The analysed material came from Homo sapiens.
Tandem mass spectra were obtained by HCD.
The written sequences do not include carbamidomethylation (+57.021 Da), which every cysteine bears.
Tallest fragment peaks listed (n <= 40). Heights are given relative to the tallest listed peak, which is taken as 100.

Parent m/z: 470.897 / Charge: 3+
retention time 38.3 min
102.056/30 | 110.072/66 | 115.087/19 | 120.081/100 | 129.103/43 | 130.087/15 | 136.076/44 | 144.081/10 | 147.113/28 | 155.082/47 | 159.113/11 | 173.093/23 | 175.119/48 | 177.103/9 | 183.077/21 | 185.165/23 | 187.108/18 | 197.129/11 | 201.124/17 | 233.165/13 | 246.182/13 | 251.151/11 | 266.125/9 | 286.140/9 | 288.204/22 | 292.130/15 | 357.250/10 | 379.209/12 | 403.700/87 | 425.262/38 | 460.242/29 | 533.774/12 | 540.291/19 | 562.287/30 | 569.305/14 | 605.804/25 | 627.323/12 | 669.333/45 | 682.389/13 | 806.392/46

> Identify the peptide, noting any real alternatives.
{"EASGFIHEDHLR": "very high, 99%"}

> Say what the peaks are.
a1 = 102.056, immonium H = 110.072, immonium F = 120.081, a2 = 173.093, y1 = 175.119, b2-H2O = 183.077, internal-IH = 251.151, y2 = 288.204, internal-SGF = 292.130, y6 2+ = 403.700, y3 = 425.262, y7 2+ = 460.242, y8 2+ = 533.774, y4 = 540.291, y9 2+ = 562.287, y10 2+ = 605.804, y5 = 669.333, y6 = 806.392

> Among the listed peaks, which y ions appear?
y1, y2, y3, y4, y5, y6, y7, y8, y9 and y10.

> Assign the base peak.
Identity of m/z 120.081: immonium F - the immonium ion of phenylalanine.

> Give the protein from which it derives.
Myosin regulatory light polypeptide 9 (MYL9, P24844), residues 113 to 124.

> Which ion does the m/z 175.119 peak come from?
That peak, m/z 175.119, is y1: the last residue (R), charge 1+.